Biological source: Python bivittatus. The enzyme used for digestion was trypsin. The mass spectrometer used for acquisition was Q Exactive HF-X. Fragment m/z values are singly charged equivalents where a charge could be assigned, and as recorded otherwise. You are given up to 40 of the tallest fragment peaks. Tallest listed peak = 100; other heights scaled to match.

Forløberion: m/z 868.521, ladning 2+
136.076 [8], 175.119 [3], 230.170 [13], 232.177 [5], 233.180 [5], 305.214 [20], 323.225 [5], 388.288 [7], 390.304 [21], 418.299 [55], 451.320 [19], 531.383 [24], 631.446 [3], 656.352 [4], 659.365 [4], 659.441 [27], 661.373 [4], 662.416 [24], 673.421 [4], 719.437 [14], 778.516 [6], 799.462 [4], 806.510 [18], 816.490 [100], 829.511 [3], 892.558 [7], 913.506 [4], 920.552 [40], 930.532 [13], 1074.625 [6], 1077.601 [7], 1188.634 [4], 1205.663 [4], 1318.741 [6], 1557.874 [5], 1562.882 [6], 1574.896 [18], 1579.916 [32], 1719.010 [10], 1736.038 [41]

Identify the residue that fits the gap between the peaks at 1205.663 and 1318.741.
The two peaks differ by 113.078; this matches leucine or isoleucine (L/I), residue mass 113.084.

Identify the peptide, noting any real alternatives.
[TMTpro]-IIQFNPGPNK[TMTpro]
Match probability: 0.99

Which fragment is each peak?
m/z 305.21: tag ion
m/z 390.30: a1
m/z 418.30: b1
m/z 451.32: y1
m/z 531.38: b2
m/z 631.45: a3
m/z 659.44: b3
m/z 662.42: y3
m/z 719.44: y4
m/z 778.52: a4
m/z 799.46: y5-NH3
m/z 806.51: b4
m/z 816.49: y5
m/z 892.56: a5
m/z 913.51: y6-NH3
m/z 920.55: b5
m/z 930.53: y6
m/z 1074.63: b7
m/z 1077.60: y7
m/z 1188.63: y8-NH3
m/z 1205.66: y8
m/z 1318.74: y9
m/z 1736.04: p